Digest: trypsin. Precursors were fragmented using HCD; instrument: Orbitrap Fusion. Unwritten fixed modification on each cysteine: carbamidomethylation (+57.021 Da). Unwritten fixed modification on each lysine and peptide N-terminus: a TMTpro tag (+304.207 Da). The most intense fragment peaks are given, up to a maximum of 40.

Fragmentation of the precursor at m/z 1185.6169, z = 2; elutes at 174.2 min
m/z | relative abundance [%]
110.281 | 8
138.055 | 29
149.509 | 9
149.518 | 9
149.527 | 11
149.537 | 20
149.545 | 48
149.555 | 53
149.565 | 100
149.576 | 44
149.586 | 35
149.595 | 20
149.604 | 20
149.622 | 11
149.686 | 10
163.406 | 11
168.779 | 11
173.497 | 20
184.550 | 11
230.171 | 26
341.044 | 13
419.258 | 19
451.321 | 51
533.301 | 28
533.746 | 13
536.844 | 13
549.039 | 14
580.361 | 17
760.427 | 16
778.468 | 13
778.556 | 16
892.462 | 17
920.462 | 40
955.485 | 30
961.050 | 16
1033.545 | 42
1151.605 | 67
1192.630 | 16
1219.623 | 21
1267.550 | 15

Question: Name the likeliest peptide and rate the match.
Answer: NNINCLWPVSCQEK (high, 99%)

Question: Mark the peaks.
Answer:
419.258  b1
451.321  y1
533.301  b2
580.361  y2
760.427  b4
892.462  a5
920.462  b5
955.485  y5
1033.545  b6
1151.605  y7
1219.623  b7